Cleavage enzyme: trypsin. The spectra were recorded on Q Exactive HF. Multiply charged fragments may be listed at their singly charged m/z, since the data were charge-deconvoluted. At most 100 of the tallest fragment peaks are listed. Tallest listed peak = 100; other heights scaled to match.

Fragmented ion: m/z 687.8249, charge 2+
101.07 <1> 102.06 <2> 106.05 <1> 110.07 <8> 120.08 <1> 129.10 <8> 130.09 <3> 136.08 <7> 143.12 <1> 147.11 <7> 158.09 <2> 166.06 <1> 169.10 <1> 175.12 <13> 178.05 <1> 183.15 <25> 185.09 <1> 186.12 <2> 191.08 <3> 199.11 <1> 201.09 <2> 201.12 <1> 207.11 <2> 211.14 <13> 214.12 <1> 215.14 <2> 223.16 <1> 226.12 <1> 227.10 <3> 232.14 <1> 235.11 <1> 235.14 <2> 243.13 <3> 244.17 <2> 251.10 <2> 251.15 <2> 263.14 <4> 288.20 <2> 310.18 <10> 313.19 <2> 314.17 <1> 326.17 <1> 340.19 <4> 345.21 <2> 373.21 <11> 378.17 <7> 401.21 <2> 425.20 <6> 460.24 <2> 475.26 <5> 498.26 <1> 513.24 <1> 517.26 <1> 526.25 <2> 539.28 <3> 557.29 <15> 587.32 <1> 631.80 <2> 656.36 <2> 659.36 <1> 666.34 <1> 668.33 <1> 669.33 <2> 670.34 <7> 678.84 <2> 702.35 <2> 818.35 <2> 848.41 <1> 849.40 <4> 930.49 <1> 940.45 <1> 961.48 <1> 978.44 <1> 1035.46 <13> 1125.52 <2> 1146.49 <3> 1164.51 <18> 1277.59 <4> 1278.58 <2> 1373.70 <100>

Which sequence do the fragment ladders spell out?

Charge 2+ and m/z 687.8249 put the neutral mass of the precursor at 1373.635 Da.

The y series goes from the C-terminus, and its starting value is water plus a proton (19.018):
y1 147.11: +128.09 = K
y3 373.21: +226.10 = possibly E + P
y4 460.24: +87.03 = S
y5 557.29: +97.05 = P
y7 849.40: +292.11 = possibly E + Y
y8 978.44: +129.04 = E
y9 1035.46: +57.02 = G
y10 1164.51: +129.05 = E
y11 1277.59: +113.08 = L/I
End of the y ladder to MH+: 97.05 = P

From the N-terminus, the b series, with one proton (1.007) as its origin:
b2 211.14: +210.13 = possibly L/I + P
b3 340.19: +129.05 = E
b? 526.25: +186.06 = possibly W, or A + D, or E + G
b? 818.35: +292.10 = possibly E + Y

The steps fix PLEGE<gap 292.10>PS<gap 226.10>K, where a mass stands for residues that they leave open. L = Leu or Ile.

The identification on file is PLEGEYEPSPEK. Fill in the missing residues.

YE accounts for the 292.10 gap (calc. 292.106).
PE accounts for the 226.10 gap (calc. 226.095).
Whole peptide: calculated 1373.635 Da, measured 1373.635.

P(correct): 99%
Peaks accounted for: 102.06 is imm. E | 129.10 is y1-H2O | 130.09 is y1-NH3 | 136.08 is imm. Y | 147.11 is y1 | 183.15 is a2 | 211.14 is b2 | 340.19 is b3 | 373.21 is y3 | 425.20 is y7^2 | 460.24 is y4 | 498.26 is a5 | 526.25 is b5 | 539.28 is y5-H2O | 557.29 is y5 | 668.33 is y6-H2O | 818.35 is b7 | 849.40 is y7 | 978.44 is y8 | 1035.46 is y9 | 1146.49 is y10-H2O | 1164.51 is y10 | 1277.59 is y11